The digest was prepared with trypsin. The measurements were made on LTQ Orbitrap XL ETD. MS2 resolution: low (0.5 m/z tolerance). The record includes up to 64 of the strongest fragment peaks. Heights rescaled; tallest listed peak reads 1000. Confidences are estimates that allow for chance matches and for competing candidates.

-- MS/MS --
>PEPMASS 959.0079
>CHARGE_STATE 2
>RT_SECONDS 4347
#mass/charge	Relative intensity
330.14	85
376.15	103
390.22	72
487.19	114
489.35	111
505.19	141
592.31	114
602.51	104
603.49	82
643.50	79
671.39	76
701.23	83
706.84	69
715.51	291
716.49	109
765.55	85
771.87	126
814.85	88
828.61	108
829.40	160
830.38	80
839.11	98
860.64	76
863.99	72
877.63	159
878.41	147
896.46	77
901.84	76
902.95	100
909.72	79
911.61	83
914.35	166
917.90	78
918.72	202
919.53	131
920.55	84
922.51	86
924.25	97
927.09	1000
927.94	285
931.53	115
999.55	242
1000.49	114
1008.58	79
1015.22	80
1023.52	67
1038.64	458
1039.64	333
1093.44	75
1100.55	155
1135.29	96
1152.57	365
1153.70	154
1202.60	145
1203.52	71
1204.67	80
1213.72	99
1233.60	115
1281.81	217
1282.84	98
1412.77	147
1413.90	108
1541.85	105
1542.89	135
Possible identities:
1. [Formyl]-M[Oxidation]TVEMENPLILLVDKK: 0.60
2. M[Oxidation]T[Formyl]VEMENPLILLVDKK: 0.30
Peak labels, taking the likeliest candidate: b3 = 376.15, y3 = 390.22, b4-H2O = 487.19, y4 = 489.35, b4 = 505.19, y5 = 602.51, y12^2 = 706.84, y6 = 715.51, y6 isotope = 716.49, y7 = 828.61, y9 = 1038.64, y9 isotope = 1039.64, y10 = 1152.57, y10 isotope = 1153.70, b10 = 1202.60, b10 isotope = 1203.52, y11 = 1281.81, y11 isotope = 1282.84, y12 = 1412.77, y12 isotope = 1413.90, y13 = 1541.85